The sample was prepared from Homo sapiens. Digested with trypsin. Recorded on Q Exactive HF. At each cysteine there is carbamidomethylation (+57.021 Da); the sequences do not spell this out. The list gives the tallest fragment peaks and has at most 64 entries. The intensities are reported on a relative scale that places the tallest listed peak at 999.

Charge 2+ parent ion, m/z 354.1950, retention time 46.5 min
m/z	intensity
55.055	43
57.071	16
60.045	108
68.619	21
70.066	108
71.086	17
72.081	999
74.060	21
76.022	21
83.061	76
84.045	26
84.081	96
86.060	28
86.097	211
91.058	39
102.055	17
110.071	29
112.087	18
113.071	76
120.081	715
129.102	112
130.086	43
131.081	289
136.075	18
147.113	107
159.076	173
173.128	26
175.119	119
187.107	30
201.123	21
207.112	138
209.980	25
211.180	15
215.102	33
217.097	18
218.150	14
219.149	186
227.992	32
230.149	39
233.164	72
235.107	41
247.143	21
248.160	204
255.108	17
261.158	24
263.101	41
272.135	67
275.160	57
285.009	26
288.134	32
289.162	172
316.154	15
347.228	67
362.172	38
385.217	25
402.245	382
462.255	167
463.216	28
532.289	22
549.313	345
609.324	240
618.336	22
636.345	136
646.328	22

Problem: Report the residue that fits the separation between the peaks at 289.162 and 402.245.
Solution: The step is 113.083; leucine or isoleucine (L/I) has residue mass 113.084 and matches it.

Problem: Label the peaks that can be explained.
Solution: 175.119 is y1, 289.162 is y3, 402.245 is y4, 549.313 is y5, 275.160 is y5^2, 636.345 is y6, 159.076 is b2, 272.135 is y3-NH3, 385.217 is y4-NH3, 532.289 is y5-NH3, 618.336 is y6-H2O, 288.134 is b3-H2O, 131.081 is a2, 207.112 is internal-SF-CO, 217.097 is internal-SF-H2O, 233.164 is internal-FL-CO, 235.107 is internal-SF, 261.158 is internal-FL, 60.045 is imm(S), 86.097 is imm(L/I), 112.087 is imm(R-NH3), 120.081 is imm(F)

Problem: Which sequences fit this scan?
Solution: {"ASFLGGR": "almost certain, 98%"}

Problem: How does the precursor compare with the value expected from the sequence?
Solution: Taking 354.1954 as the calculated m/z, the error equals -1.1 ppm.